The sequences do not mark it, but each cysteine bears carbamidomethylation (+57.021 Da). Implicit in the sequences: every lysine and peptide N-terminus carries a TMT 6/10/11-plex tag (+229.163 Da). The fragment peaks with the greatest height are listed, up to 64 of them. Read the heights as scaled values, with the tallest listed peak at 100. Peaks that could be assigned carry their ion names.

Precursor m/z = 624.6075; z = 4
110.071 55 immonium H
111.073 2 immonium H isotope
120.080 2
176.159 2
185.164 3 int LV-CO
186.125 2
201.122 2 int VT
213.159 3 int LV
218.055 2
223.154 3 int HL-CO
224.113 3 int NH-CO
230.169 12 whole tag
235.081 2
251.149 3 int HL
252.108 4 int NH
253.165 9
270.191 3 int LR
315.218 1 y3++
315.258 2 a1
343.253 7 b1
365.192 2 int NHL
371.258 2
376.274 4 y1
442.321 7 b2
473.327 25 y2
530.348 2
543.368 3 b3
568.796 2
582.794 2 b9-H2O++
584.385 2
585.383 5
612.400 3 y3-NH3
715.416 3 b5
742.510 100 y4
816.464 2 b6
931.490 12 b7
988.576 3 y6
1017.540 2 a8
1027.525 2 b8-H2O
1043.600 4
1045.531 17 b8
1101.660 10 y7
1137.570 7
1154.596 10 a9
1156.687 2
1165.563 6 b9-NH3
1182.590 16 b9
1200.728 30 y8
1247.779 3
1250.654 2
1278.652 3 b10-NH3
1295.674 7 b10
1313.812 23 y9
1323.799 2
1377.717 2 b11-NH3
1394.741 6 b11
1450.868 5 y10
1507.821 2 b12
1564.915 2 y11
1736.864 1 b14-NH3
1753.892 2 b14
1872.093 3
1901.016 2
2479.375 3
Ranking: {"LVTDGTDNHLVLMDLRPK": 0.99}
Modifications: only the fixed ones
Molecular formula: C104[13C]8H189N27[15N]2O32S
Mass error: +1.0 ppm
Bonds covered: 15 of 17
Taxon: Nematostella vectensis
Neutral mass: 2494.401 Da
Order not shown by the fragments: D4-G5, M13-D14

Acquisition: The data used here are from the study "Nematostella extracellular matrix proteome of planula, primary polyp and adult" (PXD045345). This one is from Nematostella vectensis. Conditions of this sample: material: decellularized mesoglea (extracellular matrix). Digestion: trypsin. The instrument used was Q Exactive.